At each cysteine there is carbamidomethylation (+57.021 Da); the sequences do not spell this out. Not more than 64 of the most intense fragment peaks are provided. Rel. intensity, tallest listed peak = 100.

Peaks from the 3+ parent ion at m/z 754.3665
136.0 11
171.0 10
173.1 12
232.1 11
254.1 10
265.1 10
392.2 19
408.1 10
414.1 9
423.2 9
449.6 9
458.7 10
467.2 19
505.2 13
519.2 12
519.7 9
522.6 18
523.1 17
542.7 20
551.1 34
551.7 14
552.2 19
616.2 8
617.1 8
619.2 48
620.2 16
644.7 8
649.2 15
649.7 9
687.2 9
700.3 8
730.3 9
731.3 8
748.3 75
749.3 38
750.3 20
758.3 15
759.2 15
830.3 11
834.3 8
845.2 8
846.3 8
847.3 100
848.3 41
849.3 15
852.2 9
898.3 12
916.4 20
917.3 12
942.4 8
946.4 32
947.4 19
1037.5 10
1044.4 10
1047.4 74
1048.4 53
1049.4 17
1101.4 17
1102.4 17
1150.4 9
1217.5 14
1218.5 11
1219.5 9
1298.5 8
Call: M(ox)M(ox)LAHAASAQGITVVENICGR [99%]
Modifications: oxidation on M1 and oxidation on M2
Monoisotopic mass: 2260.0762 Da
Error: +0.6 ppm
Explained intensity: 68%
Species: Trichodesmium erythraeum
Measured neutral mass: 2260.078 Da
Fragment annotation:
- y7, 847.3
- y6, 748.3
- y9, 1047.4
- y9 13C, 1048.4
- y5, 619.2
- y7 13C, 848.3
- y6 13C, 749.3
- b11 2+, 551.1
- y8, 946.4
- b9, 916.4
- y8 13C, 947.4
- y3, 392.2
- b10 2+, 522.6
- b11, 1101.4
- y5 13C, 620.2
- b7, 758.3
- b13-H2O 2+, 649.2
- y11, 1217.5
- y4, 505.2
- b9 13C, 917.3
- b9-H2O, 898.3
- y7-NH3, 830.3
- y11 13C, 1218.5
- y2, 232.1
- b10, 1044.4
- b3, 408.1
- b9 2+, 458.7
- b6, 687.2
- y6-H2O or a7, 730.3
- b8 2+, 423.2
- b8, 845.2
- b13-NH3, 1298.5
- b5, 616.2

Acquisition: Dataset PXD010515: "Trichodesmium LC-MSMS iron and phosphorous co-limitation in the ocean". This one is from Trichodesmium erythraeum IMS101. Sample conditions: strain: IMS101. The protein sample was treated with trypsin for digestion. Instrument = Orbitrap Fusion. The fragment scans are low resolution (about ±0.5 m/z).